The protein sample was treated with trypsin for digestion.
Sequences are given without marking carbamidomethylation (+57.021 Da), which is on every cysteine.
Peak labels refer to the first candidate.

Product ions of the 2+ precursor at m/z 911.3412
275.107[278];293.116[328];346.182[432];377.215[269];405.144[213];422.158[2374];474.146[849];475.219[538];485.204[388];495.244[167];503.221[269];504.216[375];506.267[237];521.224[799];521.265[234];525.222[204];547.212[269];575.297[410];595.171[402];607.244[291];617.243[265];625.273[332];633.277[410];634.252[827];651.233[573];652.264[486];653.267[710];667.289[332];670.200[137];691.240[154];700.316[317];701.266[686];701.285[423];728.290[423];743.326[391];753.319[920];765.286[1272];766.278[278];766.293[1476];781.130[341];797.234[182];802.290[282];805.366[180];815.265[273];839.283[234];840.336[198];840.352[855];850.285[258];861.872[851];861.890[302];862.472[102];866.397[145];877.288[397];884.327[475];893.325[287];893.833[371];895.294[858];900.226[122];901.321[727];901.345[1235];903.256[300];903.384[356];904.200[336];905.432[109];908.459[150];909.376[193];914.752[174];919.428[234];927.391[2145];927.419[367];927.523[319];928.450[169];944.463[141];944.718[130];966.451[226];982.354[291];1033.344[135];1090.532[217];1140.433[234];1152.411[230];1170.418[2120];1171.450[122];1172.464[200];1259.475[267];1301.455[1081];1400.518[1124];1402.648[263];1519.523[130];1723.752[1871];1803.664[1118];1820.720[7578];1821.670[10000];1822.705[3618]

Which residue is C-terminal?
That is arginine (R).

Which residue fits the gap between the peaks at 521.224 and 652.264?
A gap of 131.040 fits methionine (M), residue mass 131.040.

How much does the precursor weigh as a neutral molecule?
Using (m/z − 1.00728) × 2, the mass is 1820.668 Da.

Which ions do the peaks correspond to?
y3 +TTR at 377.215 | y6 +SCE at 753.319 | y7 +S at 840.352 | y8 +S at 927.391 | y9 +Y[+79.9663] at 1170.418 | y10 +M at 1301.455 | y10^2 at 651.233 | y11 +V at 1400.518 | y12^2 +E at 765.286 | b2 +EY at 293.116 | b3 +E at 422.158 | b4 +V at 521.224 | b5 +M at 652.264 | b6 +Y[+79.9663] at 895.294 | y8-18 at 909.376 | y9-18 at 1152.411 | b2-18 at 275.107 | b4-18 at 503.221 | b5-18 at 634.252 | b6-18 at 877.288 | p at 1821.670 | VMY[+79.9663] internal at 474.146

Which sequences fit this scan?
EYEVMY[+79.9663]SSSCETTR - confident, 99%

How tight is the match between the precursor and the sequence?
The calculated value is m/z 911.3390, and the resulting error is +2.4 ppm.

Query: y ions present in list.
y3, y6, y7, y8, y9, y10, y11 and y12.

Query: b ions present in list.
b2, b3, b4, b5 and b6.

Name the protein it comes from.
La-related protein 4 (LARP4, Q71RC2), residues 67 to 80.